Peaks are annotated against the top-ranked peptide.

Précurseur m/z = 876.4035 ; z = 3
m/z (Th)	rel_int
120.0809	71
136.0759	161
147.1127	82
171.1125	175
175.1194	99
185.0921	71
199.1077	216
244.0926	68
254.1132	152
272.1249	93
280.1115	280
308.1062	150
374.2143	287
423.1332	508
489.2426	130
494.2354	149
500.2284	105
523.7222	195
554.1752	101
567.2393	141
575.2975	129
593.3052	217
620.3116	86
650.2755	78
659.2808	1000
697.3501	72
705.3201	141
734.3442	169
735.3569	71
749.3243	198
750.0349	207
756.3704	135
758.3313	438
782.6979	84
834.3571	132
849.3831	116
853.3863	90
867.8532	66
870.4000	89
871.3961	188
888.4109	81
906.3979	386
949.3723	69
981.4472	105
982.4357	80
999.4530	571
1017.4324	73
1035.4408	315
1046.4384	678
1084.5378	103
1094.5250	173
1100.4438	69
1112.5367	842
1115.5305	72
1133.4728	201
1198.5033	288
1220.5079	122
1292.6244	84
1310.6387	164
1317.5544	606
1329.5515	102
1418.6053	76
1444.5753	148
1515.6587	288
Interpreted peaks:
imm Y: 136.0759
internal PT-CO: 171.1125
y1+: 175.1194
internal PS: 185.0921
internal PT: 199.1077
b3+: 244.0926
internal PSS-H2O: 254.1132
internal PSS: 272.1249
y3+: 374.2143
y4+: 489.2426
b5+: 494.2354
b9++: 500.2284
y9++: 523.7222
y10++: 567.2393
b6-H2O+: 575.2975
b6+: 593.3052
y12-H2O++: 650.2755
y12++: 659.2808
y6+: 705.3201
y14-H2O++: 749.3243
b7+: 756.3704
y14++: 758.3313
y7+: 834.3571
b8-H2O+: 853.3863
precursor-H2O+++: 870.4000
b8+: 871.3961
b17-H2O++: 888.4109
b9-H2O+: 981.4472
b9-NH3+: 982.4357
b9+: 999.4530
y9+: 1046.4384
a10+: 1084.5378
b10-H2O+: 1094.5250
b10+: 1112.5367
y10+: 1133.4728
y11+: 1220.5079
b12-H2O+: 1292.6244
b12+: 1310.6387
y12+: 1317.5544
y13+: 1418.6053
y14+: 1515.6587
Proposed peptides:
  EGGHIVYDQLPTPSSPDESEN(+0.98)QAR (confidence 95%)
Modified residues: deamidation on N21
Calculated mass: 2626.1783 Da
Mass error: +3.9 ppm
Explained intensity: 72%
Cleavages seen: 17 of 23
Measured neutral mass: 2626.189 Da

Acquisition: Sample organism: Homo sapiens. The sample: material: prostate tissue, FFPE radical prostatectomy; extract: whole cell protein extract, FASP digest; method: super-SILAC spike-in, SAX fractionation, Q Exactive. The peptides result from digestion with trypsin. Method used for fragmentation: HCD.